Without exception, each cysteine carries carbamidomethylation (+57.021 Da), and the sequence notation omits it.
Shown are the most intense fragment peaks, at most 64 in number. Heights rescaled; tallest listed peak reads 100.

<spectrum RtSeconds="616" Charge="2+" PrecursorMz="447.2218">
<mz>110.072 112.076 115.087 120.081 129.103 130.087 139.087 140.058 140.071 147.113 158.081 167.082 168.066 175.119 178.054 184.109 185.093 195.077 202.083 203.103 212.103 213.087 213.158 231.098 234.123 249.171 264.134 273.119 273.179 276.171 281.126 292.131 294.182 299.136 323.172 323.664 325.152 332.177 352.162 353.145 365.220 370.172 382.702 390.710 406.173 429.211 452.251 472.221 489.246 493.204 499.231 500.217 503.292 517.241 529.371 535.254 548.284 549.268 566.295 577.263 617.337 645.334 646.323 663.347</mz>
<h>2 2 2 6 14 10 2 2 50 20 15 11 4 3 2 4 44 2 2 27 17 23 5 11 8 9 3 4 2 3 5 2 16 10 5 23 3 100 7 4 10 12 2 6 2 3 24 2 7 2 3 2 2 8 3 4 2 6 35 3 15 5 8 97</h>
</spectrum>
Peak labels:
ion	m/z
imm. F	120.08
y1-H2O	129.10
y1-NH3	130.09
y1	147.11
internal PN-CO	184.11
internal NS	202.08
a2	203.10
internal PN	212.10
b2-H2O	213.09
b2	231.10
internal NSA	273.12
y2-H2O	276.17
internal PNS-H2O	281.13
y2	294.18
internal PNS	299.14
y6-H2O++	323.17
y6-NH3++	323.66
y6++	332.18
y3	365.22
internal PNSA	370.17
y7++	382.70
y4	452.25
internal PNSAF	517.24
y5-H2O	548.28
y5-NH3	549.27
y5	566.30
y6-H2O	645.33
y6-NH3	646.32
y6	663.35
Likeliest peptide: ETPNSAFK 0.99
Calculated monoisotopic mass: 892.4290 Da; Precursor error: +0.0 ppm; Matched intensity: 68%; Protein's organism: Danio rerio; Measured neutral mass: 892.429 Da; Residues whose order the peaks leave open: none

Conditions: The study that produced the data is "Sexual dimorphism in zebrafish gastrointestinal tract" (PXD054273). In terms of species, the sample is from Danio rerio. The sample: material: gastrointestinal tract. The proteins had been digested by trypsin. Tandem mass spectra were obtained on Q Exactive HF by means of HCD fragmentation.